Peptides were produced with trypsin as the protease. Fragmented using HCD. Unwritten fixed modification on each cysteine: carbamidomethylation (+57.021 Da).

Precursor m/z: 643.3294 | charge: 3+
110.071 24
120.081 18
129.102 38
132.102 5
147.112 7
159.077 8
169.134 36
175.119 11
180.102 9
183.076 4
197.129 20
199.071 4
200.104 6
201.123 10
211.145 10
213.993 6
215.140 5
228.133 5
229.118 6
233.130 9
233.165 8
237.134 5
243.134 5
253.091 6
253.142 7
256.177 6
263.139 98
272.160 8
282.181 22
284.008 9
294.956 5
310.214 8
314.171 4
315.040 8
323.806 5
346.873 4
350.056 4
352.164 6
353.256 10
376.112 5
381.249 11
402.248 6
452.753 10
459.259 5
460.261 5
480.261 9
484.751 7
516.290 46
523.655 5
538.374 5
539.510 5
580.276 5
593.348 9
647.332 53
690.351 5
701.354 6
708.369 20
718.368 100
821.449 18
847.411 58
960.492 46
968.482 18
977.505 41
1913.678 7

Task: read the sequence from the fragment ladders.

The 3+ precursor at m/z 643.3294 corresponds to a neutral mass of 1926.966 Da.

Reading the y ions from the C-terminus, with water plus a proton (19.018) as the start:
y1 175.119: +156.101 = R
y3 402.248: +227.129 = tentatively A + R, or L/I + N, or Q + V, order unknown
y4 516.290: +114.042 = N
y5 647.332: +131.042 = M
y6 718.368: +71.036 = A
y7 847.411: +129.043 = E
y8 960.492: +113.081 = L/I
From: last y ion; to: whole peptide (MH+); difference: 967.48 = an unassigned stretch

b ladder, read from the N-terminal end, beginning with a proton (1.007):
b? 480.261: +479.254 = an unassigned stretch
b? 593.348: +113.087 = L/I
b? 708.369: +115.021 = D
b? 821.449: +113.080 = L/I
b? 968.482: +147.033 = M(+15.99)

Result: [479.254]LDLM[Oxidation]LEAMN[227.129]R, incomplete where a mass is shown. L is written for L/I.

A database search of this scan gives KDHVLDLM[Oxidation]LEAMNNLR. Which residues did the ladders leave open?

KDHV weighs 479.249, for the gap of 479.254.
NL weighs 227.127, for the gap of 227.129.
Calculated mass 1926.966 Da; observed 1926.966 Da.

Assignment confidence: secure
Fragment ions: 175.12 y1 | 402.25 y3 | 516.29 y4 | 647.33 y5 | 718.37 y6 | 847.41 y7 | 960.49 y8 | 480.26 b4 | 593.35 b5 | 708.37 b6 | 821.45 b7 | 968.48 b8 | 484.75 b8(2+) | 690.35 b6-18 | 201.12 int LD-28 | 215.14 int LE-28 | 228.13 int NL | 229.12 int LD | 237.13 int HV | 243.13 int LE | 314.17 int LEA | 352.16 int DHV | 110.07 immonium H